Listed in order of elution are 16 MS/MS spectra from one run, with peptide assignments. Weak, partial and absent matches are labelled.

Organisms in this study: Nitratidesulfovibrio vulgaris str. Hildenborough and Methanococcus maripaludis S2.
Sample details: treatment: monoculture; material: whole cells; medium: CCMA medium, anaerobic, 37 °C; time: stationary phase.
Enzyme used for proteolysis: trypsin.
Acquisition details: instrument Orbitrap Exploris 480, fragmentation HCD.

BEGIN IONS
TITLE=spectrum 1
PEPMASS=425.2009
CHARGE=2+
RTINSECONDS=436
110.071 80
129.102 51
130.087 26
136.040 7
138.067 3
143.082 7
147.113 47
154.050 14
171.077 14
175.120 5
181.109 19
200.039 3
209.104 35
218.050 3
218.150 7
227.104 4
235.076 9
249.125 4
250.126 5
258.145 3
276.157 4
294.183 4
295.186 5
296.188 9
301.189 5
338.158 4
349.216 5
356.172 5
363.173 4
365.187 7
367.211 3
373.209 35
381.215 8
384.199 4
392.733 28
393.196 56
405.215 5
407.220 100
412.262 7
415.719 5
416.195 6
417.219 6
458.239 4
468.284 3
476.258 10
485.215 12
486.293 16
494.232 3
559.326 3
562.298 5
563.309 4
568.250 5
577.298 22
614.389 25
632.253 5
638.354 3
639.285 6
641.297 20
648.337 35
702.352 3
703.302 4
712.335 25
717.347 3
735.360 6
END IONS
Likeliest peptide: HAFEM[Oxidation]AK
Probability: 99%
Alternative assignments: n/a
Precursor error: +2.6 ppm
Assigned peaks: 110.07 is imm(H), 129.10 is y(1)-H2O, 147.11 is y(1), 648.34 is y(6)-CH4SO, 209.10 is b(2), 130.09 is y(1)-NH3, 712.34 is y(6), 577.30 is y(5)-CH4SO, 641.30 is y(5), 181.11 is a(2), 485.22 is b(4), 218.15 is y(2), 365.19 is y(3), 639.29 is b(6)-CH4SO, 416.20 is precursor-H2O 2+, 632.25 is b(5), 568.25 is b(5)-CH4SO, 301.19 is y(3)-CH4SO, 356.17 is b(3), 338.16 is b(3)-H2O, 494.23 is y(4)

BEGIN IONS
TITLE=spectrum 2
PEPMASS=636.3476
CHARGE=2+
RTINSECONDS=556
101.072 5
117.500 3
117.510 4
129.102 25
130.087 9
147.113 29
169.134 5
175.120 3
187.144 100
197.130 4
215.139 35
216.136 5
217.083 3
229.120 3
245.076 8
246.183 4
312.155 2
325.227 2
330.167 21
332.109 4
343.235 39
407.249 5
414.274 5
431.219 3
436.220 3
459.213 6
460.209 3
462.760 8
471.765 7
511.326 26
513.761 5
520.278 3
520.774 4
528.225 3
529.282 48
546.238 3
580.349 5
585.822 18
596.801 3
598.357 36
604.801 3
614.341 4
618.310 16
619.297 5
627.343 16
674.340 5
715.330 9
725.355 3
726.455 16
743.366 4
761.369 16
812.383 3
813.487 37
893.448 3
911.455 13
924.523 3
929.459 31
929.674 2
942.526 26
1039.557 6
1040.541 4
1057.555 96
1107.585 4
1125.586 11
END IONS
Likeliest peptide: TLDESKSPAPVK
Probability: 99%
Alternative assignments: n/a
Precursor error: +3.0 ppm
Assigned peaks: 187.14 is a(2), 1057.56 is y(10), 529.28 is y(10) 2+, 343.24 is y(3), 813.49 is y(8), 598.36 is y(6), 215.14 is b(2), 929.46 is b(9), 147.11 is y(1), 511.33 is y(5), 942.53 is y(9), 129.10 is y(1)-H2O, 330.17 is b(3), 585.82 is y(11) 2+, 726.46 is y(7), 627.34 is precursor-H2O 2+, 761.37 is b(7), 911.46 is b(9)-H2O, 1125.59 is b(11), 130.09 is y(1)-NH3, 245.08 is internal DE, 462.76 is y(9)-H2O 2+, 471.77 is y(9) 2+, 1039.56 is y(10)-H2O, 459.21 is b(4), 674.34 is b(6), 414.27 is y(4), 407.25 is y(8) 2+, 216.14 is internal SK, 513.76 is b(10) 2+, 580.35 is y(6)-H2O, 1107.59 is b(11)-H2O, 197.13 is b(2)-H2O, 246.18 is y(2), 1040.54 is y(10)-NH3, 520.77 is y(10)-NH3 2+, 743.37 is b(7)-H2O, 332.11 is internal DES, 217.08 is internal ES, 229.12 is internal LD, 546.24 is b(5), 924.52 is y(9)-H2O, 520.28 is y(10)-H2O 2+, 528.23 is b(5)-H2O, 325.23 is y(3)-H2O, 312.16 is b(3)-H2O

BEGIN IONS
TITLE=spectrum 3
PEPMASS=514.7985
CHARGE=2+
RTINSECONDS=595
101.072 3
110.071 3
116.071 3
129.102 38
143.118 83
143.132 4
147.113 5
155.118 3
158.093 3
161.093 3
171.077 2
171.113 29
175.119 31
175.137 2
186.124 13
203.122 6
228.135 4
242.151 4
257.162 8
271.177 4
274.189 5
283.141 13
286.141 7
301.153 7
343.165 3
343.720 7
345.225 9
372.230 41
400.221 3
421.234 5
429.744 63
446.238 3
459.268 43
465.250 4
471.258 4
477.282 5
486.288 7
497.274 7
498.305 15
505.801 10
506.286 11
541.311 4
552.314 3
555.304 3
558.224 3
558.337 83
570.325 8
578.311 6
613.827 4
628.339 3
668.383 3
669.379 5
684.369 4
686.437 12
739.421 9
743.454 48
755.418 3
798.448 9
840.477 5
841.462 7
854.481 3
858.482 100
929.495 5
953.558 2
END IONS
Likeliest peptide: GIDGKVNAVR
Probability: 99%
Alternative assignments: n/a
Precursor error: +4.9 ppm
Assigned peaks: 858.48 is y(8), 143.12 is a(2), 558.34 is y(5), 429.74 is y(8) 2+, 743.45 is y(7), 459.27 is y(4), 372.23 is y(7) 2+, 175.12 is y(1), 171.11 is b(2), 186.12 is internal GK, 686.44 is y(6), 506.29 is precursor-NH3 2+, 345.23 is y(3), 570.33 is b(6), 257.16 is y(2)-NH3, 343.72 is y(6) 2+, 301.15 is internal DGK, 486.29 is y(9) 2+, 286.14 is b(3), 841.46 is y(8)-NH3, 421.23 is y(8)-NH3 2+, 274.19 is y(2), 477.28 is y(9)-H2O 2+, 840.48 is y(8)-H2O, 471.26 is b(5), 684.37 is b(7), 541.31 is y(5)-NH3, 158.09 is y(1)-NH3, 552.31 is b(6)-H2O, 343.17 is b(4), 400.22 is internal DGKV, 854.48 is b(9), 953.56 is y(9)-H2O

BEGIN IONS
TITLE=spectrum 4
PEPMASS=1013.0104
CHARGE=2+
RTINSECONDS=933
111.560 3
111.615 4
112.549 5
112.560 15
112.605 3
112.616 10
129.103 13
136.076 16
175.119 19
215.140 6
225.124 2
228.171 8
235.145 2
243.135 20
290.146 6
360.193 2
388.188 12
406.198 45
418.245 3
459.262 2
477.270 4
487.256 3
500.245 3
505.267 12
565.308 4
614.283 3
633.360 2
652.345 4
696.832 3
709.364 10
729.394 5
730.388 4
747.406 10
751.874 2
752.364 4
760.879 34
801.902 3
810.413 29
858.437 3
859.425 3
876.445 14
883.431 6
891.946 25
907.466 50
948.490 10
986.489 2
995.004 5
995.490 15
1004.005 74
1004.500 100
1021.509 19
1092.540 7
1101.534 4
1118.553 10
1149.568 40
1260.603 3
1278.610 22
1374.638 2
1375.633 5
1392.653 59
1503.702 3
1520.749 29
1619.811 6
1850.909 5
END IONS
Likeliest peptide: ELYVKNEGANPTGSFKDR
Probability: 99%
Alternative assignments: n/a
Precursor error: +4.9 ppm
Assigned peaks: 1004.50 is b(9), 1004.01 is precursor-H2O 2+, 1392.65 is y(13), 907.47 is y(8), 406.20 is b(3), 1149.57 is y(11), 760.88 is y(14) 2+, 1520.75 is y(14), 810.41 is y(7), 891.95 is y(16) 2+, 1278.61 is y(12), 243.14 is b(2), 175.12 is y(1), 1021.51 is y(9), 136.08 is imm(Y), 876.45 is b(7), 388.19 is b(3)-H2O, 505.27 is b(4), 747.41 is b(6), 709.36 is y(6), 948.49 is y(17) 2+, 1118.55 is b(10), 228.17 is internal VK, 1092.54 is y(10), 215.14 is a(2), 1619.81 is y(15), 290.15 is y(2), 883.43 is y(16)-NH3 2+, 1375.63 is y(13)-NH3, 729.39 is b(6)-H2O, 1850.91 is b(17), 752.36 is y(14)-NH3 2+, 565.31 is y(4), 477.27 is a(4), 652.35 is y(5), 859.43 is b(7)-NH3, 801.90 is y(15)-NH3 2+, 696.83 is y(13) 2+, 858.44 is b(7)-H2O, 1260.60 is y(12)-H2O, 418.25 is y(3), 487.26 is b(4)-H2O, 633.36 is b(5), 986.49 is b(9)-H2O, 225.12 is b(2)-H2O, 751.87 is y(14)-H2O 2+, 1374.64 is y(13)-H2O

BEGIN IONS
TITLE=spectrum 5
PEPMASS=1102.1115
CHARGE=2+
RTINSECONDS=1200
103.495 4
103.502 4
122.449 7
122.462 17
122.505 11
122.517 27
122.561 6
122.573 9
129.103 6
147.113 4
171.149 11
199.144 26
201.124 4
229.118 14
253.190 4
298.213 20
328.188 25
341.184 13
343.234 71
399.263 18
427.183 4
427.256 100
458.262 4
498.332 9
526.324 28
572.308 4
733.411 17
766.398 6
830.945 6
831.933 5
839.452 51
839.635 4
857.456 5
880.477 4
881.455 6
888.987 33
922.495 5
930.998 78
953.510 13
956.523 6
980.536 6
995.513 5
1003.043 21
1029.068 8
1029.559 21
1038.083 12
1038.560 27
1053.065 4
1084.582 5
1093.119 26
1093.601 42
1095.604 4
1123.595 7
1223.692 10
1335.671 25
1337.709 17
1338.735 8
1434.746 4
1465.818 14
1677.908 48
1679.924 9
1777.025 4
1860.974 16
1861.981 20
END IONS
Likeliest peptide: VVVEVPDKNGPIVRENDPVK
Probability: 99%
Alternative assignments: n/a
Precursor error: +3.5 ppm
Assigned peaks: 427.26 is b(4), 931.00 is b(17) 2+, 343.23 is y(3), 839.45 is y(15) 2+, 1677.91 is y(15), 1093.60 is precursor-NH3 2+, 888.99 is y(16) 2+, 526.32 is b(5), 1093.12 is precursor-H2O 2+, 199.14 is b(2), 328.19 is internal VVE, 1003.04 is y(18) 2+, 1861.98 is b(17) iso1, 298.21 is b(3), 399.26 is a(4), 1337.71 is y(12), 733.41 is y(13) 2+, 1860.97 is b(17), 1465.82 is y(13), 229.12 is internal VE, 341.18 is internal PDK, 953.51 is y(17) 2+, 171.15 is a(2), 1223.69 is y(11), 498.33 is a(5), 1029.07 is b(19) 2+, 830.95 is y(15)-NH3 2+, 980.54 is b(9), 129.10 is y(1)-H2O, 956.52 is y(8), 857.46 is y(7), 922.50 is b(17)-NH3 2+, 458.26 is y(4), 572.31 is y(5), 147.11 is y(1), 201.12 is internal VE-CO, 880.48 is y(16)-NH3 2+

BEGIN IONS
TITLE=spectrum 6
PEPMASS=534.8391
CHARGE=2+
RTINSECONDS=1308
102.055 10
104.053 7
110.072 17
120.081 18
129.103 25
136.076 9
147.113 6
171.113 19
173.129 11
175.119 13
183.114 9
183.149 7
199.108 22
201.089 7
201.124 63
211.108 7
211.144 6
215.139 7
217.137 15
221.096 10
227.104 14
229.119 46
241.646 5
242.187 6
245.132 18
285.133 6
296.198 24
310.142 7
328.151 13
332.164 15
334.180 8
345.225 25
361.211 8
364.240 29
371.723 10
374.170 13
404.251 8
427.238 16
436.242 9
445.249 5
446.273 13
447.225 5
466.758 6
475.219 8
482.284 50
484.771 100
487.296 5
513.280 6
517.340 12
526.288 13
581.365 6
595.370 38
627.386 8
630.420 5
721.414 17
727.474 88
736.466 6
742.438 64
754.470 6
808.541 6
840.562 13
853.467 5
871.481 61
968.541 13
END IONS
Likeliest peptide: EVIPILKEK
Probability: 99%
Alternative assignments: n/a
Precursor error: +4.3 ppm
Assigned peaks: 727.47 is y(6), 201.12 is a(2), 229.12 is b(2), 364.24 is y(6) 2+, 129.10 is y(1)-H2O, 840.56 is y(7), 517.34 is y(4), 102.06 is a(1), 404.25 is y(3), 211.11 is b(2)-H2O, 581.37 is internal PILKE, 147.11 is y(1), 630.42 is y(5)
Looks chimeric with: TPEFIHGLR [z=2] - 175.12 is y(1), 199.11 is b(2), 328.15 is b(3), 345.23 is y(3), 475.22 is b(4), 482.28 is y(4), 595.37 is y(5), 742.44 is y(6), 871.48 is y(7)

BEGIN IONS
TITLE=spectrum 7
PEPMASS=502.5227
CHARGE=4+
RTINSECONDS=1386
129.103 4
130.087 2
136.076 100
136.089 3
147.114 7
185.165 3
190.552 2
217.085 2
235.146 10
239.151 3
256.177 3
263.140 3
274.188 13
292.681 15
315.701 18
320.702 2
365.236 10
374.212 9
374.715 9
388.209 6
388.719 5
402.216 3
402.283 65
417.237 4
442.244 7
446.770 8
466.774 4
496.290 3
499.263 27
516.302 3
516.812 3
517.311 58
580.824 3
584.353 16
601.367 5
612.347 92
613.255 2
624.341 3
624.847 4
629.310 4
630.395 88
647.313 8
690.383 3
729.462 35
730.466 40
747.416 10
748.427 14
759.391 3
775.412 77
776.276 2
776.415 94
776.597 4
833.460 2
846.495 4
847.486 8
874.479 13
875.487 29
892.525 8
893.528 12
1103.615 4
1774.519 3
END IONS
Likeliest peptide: YRPETLSEVVGHHEIIK
Probability: 90%
Alternative assignments: n/a
Precursor error: +1.6 ppm
Assigned peaks: 136.08 is imm(Y), 647.31 is b(5), 147.11 is y(1), 388.72 is y(6) 2+, 129.10 is y(1)-H2O, 466.77 is y(8) 2+, 629.31 is b(5)-H2O, 624.85 is y(11) 2+ iso1, 417.24 is y(7) 2+, 624.34 is y(11) 2+, 580.82 is y(10) 2+, 516.30 is y(9) 2+, 833.46 is y(7), 130.09 is y(1)-NH3
Looks chimeric with: VRADGLYVLDVRK [z=3] - 256.18 is b(2), 402.28 is y(3), 442.24 is b(4), 499.26 is b(5), 517.31 is y(4), 612.35 is b(6), 630.40 is y(5), 729.46 is y(6), 775.41 is b(7), 874.48 is b(8), 892.53 is y(7)

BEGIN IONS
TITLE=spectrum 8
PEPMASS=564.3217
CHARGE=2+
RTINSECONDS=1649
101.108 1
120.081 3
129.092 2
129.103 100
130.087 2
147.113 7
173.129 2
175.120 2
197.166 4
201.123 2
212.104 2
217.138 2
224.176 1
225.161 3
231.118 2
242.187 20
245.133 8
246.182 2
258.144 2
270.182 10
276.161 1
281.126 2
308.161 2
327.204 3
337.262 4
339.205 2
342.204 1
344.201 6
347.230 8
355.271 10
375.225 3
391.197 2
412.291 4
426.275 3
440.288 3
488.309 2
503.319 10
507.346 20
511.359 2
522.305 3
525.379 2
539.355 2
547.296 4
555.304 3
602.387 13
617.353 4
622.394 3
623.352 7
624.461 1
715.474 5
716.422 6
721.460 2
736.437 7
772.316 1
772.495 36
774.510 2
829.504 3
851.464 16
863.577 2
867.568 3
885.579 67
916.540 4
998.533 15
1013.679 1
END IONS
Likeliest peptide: NPSIVEIVEK
Probability: 90%
Alternative assignments: n/a
Precursor error: +4.8 ppm
Assigned peaks: 129.10 is y(1)-H2O, 147.11 is y(1), 716.42 is y(6), 617.35 is y(5), 916.54 is y(8), 375.23 is y(3), 829.50 is y(7), 488.31 is y(4), 130.09 is y(1)-NH3, 258.14 is y(2)-H2O, 281.13 is b(3)-H2O, 212.10 is b(2), 101.11 is imm(K)
Looks chimeric with: LKLGIVGVTVK [z=2] - 242.19 is b(2), 246.18 is y(2), 347.23 is y(3), 355.27 is b(3), 412.29 is b(4), 503.32 is y(5), 525.38 is b(5), 602.39 is y(6), 715.47 is y(7), 772.50 is y(8), 885.58 is y(9), 1013.68 is y(10)

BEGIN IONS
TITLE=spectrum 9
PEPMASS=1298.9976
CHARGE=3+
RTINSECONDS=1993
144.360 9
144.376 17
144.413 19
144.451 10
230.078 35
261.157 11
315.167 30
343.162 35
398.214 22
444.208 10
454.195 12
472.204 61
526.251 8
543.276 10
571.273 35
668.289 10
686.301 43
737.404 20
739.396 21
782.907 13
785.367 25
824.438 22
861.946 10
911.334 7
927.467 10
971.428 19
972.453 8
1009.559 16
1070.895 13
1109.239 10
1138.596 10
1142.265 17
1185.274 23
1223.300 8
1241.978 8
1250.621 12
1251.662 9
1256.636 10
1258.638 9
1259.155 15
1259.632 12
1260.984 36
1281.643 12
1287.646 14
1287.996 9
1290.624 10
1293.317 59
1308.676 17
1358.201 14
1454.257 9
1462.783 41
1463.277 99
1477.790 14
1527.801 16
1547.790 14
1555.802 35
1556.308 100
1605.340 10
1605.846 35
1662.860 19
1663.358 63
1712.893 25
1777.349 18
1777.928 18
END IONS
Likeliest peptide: DGGIEVDVGEPIVVYRETIMGTSPEIEGKSPNKHNK
Probability: 99%
Alternative assignments: n/a
Precursor error: +6.2 ppm
Assigned peaks: 1556.31 is y(28) 2+ iso1, 1463.28 is y(26) 2+ iso1, 1663.36 is y(30) 2+ iso1, 472.20 is b(5), 1293.32 is precursor-NH3 3+, 686.30 is b(7), 1462.78 is y(26) 2+, 343.16 is b(4), 230.08 is b(3), 1605.85 is y(29) 2+ iso1, 1555.80 is y(28) 2+, 571.27 is b(6), 315.17 is a(4), 785.37 is b(8), 824.44 is y(7), 398.21 is y(3), 739.40 is y(13) 2+, 737.40 is y(6), 971.43 is b(10), 1662.86 is y(30) 2+, 1009.56 is y(9), 1477.79 is y(13), 1547.79 is y(14)-NH3, 782.91 is y(14) 2+, 454.20 is b(5)-H2O, 261.16 is y(2), 861.95 is y(16) 2+, 543.28 is a(6), 927.47 is y(17) 2+, 668.29 is b(7)-H2O, 1138.60 is y(10), 1605.34 is y(29) 2+, 444.21 is a(5), 1454.26 is y(26)-NH3 2+, 1258.64 is y(22) 2+, 526.25 is internal PEIEG

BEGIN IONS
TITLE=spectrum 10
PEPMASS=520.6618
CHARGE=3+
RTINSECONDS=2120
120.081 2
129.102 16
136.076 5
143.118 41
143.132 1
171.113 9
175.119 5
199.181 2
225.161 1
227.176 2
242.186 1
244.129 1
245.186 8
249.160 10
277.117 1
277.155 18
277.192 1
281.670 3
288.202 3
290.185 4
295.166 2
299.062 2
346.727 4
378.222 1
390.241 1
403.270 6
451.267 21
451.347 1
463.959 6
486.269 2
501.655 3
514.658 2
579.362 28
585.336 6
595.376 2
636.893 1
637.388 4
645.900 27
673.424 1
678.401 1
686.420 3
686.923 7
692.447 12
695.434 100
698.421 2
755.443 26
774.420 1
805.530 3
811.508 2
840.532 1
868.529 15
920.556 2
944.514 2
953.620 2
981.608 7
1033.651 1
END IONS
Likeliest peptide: GIVTRLDILKYLR
Probability: 50%
Alternative assignments: GIVTRLDILKYIR (50%)
These differ only by I and L, which have the same mass.
Assigned peaks, taking the likeliest candidate: 695.43 is y(11) 2+, 143.12 is a(2), 579.36 is y(4), 645.90 is y(10) 2+, 755.44 is b(7), 451.27 is y(3), 277.16 is internal YL, 868.53 is b(8), 692.45 is y(5), 249.16 is internal YL-CO, 171.11 is b(2), 981.61 is b(9), 686.92 is y(11)-NH3 2+, 403.27 is y(6) 2+, 463.96 is y(11) 3+, 136.08 is imm(Y), 175.12 is y(1), 290.19 is y(4) 2+, 346.73 is y(5) 2+, 637.39 is y(10)-NH3 2+, 501.66 is y(12) 3+, 281.67 is y(4)-NH3 2+, 805.53 is y(6), 288.20 is y(2), 595.38 is y(9) 2+, 953.62 is a(9), 199.18 is internal IL-CO, 486.27 is internal TRLD, 920.56 is y(7), 227.18 is internal IL, 514.66 is precursor-H2O 3+, 840.53 is a(8), 636.89 is b(11) 2+, 378.22 is b(7) 2+, 242.19 is a(3), 1033.65 is y(8)

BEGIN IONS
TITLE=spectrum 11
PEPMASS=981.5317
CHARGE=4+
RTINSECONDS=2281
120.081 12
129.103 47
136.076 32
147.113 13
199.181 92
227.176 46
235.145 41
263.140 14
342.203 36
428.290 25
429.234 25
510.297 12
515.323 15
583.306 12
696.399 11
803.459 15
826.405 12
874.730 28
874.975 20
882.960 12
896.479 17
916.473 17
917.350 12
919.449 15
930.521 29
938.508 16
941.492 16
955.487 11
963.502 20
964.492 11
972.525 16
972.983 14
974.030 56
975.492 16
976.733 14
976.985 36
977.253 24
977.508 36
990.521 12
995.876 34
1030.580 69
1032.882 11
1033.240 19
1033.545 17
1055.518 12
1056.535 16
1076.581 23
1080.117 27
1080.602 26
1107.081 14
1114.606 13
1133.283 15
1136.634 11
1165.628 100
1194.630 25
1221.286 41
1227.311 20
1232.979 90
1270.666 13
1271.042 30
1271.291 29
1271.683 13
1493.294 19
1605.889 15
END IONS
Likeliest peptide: LLDSPGIIEPKDEDELVISGALRYEKADDIISPALK
Probability: 90%
Alternative assignments: n/a
Precursor error: +3.8 ppm
Assigned peaks: 1165.63 is y(32) 3+, 199.18 is a(2), 1232.98 is y(34) 3+, 1030.58 is y(19) 2+, 974.03 is y(18) 2+, 129.10 is y(1)-H2O, 227.18 is b(2), 977.51 is precursor-NH3 4+ iso1, 342.20 is b(3), 995.88 is y(27) 3+, 136.08 is imm(Y), 930.52 is y(17) 2+, 1080.12 is y(20) 2+, 428.29 is y(4), 429.23 is b(4), 1194.63 is y(33) 3+, 977.25 is precursor-NH3 4+, 1076.58 is y(29) 3+, 963.50 is y(26) 3+, 1493.29 is y(27) 2+, 938.51 is b(9), 515.32 is y(5), 1133.28 is y(31) 3+, 147.11 is y(1), 1270.67 is y(35) 3+, 583.31 is b(6), 510.30 is internal PGIIE, 882.96 is b(16) 2+, 826.41 is b(15) 2+, 696.40 is b(7), 1136.63 is y(21) 2+

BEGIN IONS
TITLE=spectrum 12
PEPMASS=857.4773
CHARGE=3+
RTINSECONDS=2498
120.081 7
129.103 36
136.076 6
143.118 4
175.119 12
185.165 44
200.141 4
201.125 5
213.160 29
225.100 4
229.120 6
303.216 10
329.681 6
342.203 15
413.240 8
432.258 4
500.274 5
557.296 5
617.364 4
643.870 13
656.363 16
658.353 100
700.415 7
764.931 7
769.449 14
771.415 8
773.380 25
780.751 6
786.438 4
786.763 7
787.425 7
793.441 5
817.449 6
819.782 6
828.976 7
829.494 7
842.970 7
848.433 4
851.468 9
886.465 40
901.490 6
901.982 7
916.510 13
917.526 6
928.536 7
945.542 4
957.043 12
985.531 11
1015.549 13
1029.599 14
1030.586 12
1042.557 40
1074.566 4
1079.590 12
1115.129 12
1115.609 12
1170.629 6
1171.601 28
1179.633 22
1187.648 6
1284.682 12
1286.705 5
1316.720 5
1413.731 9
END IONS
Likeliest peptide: IVEAKDIFLKELEGVIDPEEKR
Probability: 99%
Alternative assignments: n/a
Precursor error: +3.8 ppm
Assigned peaks: 658.35 is y(5), 185.17 is a(2), 886.47 is y(7), 1042.56 is y(9), 213.16 is b(2), 1171.60 is y(10), 773.38 is y(6), 1179.63 is y(20) 2+, 656.36 is b(6), 342.20 is b(3), 769.45 is b(7), 1029.60 is b(9), 643.87 is b(11) 2+, 916.51 is b(8), 1015.55 is y(17) 2+, 175.12 is y(1), 1079.59 is y(18) 2+, 1284.68 is y(11), 957.04 is b(17) 2+, 985.53 is y(8), 303.22 is y(2), 1413.73 is y(12), 851.47 is precursor-H2O 3+, 771.42 is y(13) 2+, 413.24 is b(4), 700.42 is b(12) 2+, 786.76 is y(20) 3+, 120.08 is imm(F), 764.93 is b(13) 2+, 842.97 is b(15) 2+, 1170.63 is y(20)-H2O 2+, 329.68 is y(5) 2+, 901.49 is y(15) 2+, 229.12 is internal VE, 819.78 is y(21) 3+, 793.44 is b(14) 2+, 500.27 is internal KELE, 201.13 is internal VE-CO, 200.14 is internal AK, 432.26 is y(3)

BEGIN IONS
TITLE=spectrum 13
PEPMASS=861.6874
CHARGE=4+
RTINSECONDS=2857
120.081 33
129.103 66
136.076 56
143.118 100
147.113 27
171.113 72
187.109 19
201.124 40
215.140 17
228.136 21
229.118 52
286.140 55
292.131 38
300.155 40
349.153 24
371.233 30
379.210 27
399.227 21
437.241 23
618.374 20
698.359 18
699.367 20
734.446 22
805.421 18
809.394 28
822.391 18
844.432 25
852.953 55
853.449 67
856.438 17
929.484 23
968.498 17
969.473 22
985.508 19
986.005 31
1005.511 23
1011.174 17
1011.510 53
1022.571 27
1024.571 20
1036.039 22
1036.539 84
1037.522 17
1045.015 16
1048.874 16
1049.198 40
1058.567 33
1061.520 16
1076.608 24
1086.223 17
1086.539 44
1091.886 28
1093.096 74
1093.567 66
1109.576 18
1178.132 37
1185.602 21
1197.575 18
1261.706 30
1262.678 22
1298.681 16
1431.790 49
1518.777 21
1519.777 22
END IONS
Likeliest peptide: AVELEDLNETIKTMSDGISVLVNQSSEEHKK
Probability: 90%
Alternative assignments: n/a
Precursor error: +2.0 ppm
Assigned peaks: 143.12 is a(2), 171.11 is b(2), 129.10 is y(1)-H2O, 286.14 is internal DGI, 1011.51 is y(27) 3+ iso1, 1086.54 is y(9), 300.16 is b(3), 986.01 is y(18)-H2O 2+ iso1, 1091.89 is y(29) 3+, 147.11 is y(1), 844.43 is y(7), 1185.60 is y(10), 699.37 is y(12) 2+, 985.51 is y(18)-H2O 2+, 1011.17 is y(27) 3+, 1045.02 is y(19) 2+, 1298.68 is y(11), 1048.87 is y(28) 3+

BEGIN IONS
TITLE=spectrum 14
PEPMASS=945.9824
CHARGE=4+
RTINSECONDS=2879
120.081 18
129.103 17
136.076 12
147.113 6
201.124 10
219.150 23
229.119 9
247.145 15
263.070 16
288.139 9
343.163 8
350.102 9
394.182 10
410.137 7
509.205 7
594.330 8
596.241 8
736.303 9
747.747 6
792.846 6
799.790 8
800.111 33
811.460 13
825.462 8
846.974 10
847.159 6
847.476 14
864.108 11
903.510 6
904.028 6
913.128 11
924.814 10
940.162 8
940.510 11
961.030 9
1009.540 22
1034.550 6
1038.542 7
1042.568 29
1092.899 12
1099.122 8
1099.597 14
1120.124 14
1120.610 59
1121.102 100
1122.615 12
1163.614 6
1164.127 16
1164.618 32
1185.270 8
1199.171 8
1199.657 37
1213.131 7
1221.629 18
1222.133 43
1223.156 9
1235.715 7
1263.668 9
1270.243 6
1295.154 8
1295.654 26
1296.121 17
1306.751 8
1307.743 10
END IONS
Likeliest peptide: VENYYSDNKDENLIYDLAGALNKEALSIQNHVK
Probability: 90%
Alternative assignments: n/a
Precursor error: +9.6 ppm
Assigned peaks: 1120.61 is y(10)-H2O, 1042.57 is y(19) 2+, 129.10 is y(1)-H2O, 847.48 is y(16) 2+ iso1, 811.46 is y(15) 2+, 136.08 is imm(Y), 201.12 is a(2), 846.97 is y(16) 2+, 961.03 is y(18) 2+, 229.12 is b(2), 736.30 is b(12) 2+, 825.46 is y(7), 1099.12 is y(20) 2+, 343.16 is b(3), 147.11 is y(1), 792.85 is b(13) 2+, 903.51 is y(17) 2+
Looks chimeric with: VFM[Oxidation]DSPEETYSLLALIGNTEKYAVK [z=3] - 247.15 is b(2), 394.18 is b(3), 509.21 is b(4), 596.24 is b(5), 1009.54 is y(9), 1122.62 is y(10)

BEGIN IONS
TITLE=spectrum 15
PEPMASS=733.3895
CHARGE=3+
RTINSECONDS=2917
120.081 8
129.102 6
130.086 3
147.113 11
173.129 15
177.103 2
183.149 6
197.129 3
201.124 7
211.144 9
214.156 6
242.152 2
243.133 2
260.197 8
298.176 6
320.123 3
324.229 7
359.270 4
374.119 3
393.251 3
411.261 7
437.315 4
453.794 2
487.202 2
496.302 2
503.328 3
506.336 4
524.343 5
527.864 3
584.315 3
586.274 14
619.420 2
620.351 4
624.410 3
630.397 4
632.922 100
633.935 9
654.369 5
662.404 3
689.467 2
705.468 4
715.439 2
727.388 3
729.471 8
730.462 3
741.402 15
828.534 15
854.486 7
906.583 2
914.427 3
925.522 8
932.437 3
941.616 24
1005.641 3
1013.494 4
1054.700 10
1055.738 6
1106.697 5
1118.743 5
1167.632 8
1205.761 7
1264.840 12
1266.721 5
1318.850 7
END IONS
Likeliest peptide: QLGFDEEIVIEALSSAHALR
Probability: 45%
Alternative assignments: QIGFDEEIVIEALSSAHALR (45%)
These differ only by I and L, which have the same mass.
Assigned peaks, taking the likeliest candidate: 741.40 is y(7), 925.52 is y(9), 120.08 is imm(F), 854.49 is y(8), 214.16 is a(2), 654.37 is y(6), 1266.72 is y(12), 1013.49 is b(9)-H2O, 914.43 is b(8)-H2O, 727.39 is precursor-H2O 3+, 932.44 is b(8), 242.15 is b(2), 496.30 is y(4)
Looks chimeric with: SLPLLLVVRDVLK [z=2] - 147.11 is y(1), 201.12 is b(2), 260.20 is y(2), 298.18 is b(3), 411.26 is b(4), 524.34 is b(5), 630.40 is y(5), 828.53 is y(7), 941.62 is y(8), 1054.70 is y(9), 1106.70 is b(10), 1205.76 is b(11), 1264.84 is y(11), 1318.85 is b(12)

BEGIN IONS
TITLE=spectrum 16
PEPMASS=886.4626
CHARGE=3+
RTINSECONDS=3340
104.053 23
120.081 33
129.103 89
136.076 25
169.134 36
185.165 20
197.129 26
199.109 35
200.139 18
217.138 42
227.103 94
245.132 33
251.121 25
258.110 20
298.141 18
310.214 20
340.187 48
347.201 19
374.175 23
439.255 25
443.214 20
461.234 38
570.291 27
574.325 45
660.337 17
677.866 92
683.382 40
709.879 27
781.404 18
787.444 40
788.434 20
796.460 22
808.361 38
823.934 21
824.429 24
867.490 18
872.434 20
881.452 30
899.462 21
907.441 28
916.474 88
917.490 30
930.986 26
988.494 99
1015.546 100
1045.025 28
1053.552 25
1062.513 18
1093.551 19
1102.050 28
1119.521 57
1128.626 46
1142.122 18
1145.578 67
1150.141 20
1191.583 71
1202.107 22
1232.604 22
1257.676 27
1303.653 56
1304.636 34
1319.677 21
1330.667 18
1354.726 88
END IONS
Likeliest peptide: MFDYKTYIGLAPEIVENVLNEAK
Probability: 99%
Alternative assignments: n/a
Precursor error: +7.6 ppm
Assigned peaks: 1015.55 is y(9), 677.87 is y(12) 2+, 129.10 is y(1)-H2O, 1354.73 is y(12), 916.47 is y(8), 1119.52 is b(9), 1303.65 is b(11), 340.19 is internal PEI, 1128.63 is y(10), 574.33 is y(5), 787.44 is y(7), 461.23 is y(4), 120.08 is imm(F), 1257.68 is y(11), 439.26 is internal PEIV, 251.12 is a(2), 136.08 is imm(Y), 104.05 is imm(M), 1232.60 is b(10), 899.46 is y(8)-NH3, 1062.51 is b(8), 200.14 is y(2)-H2O, 298.14 is internal APE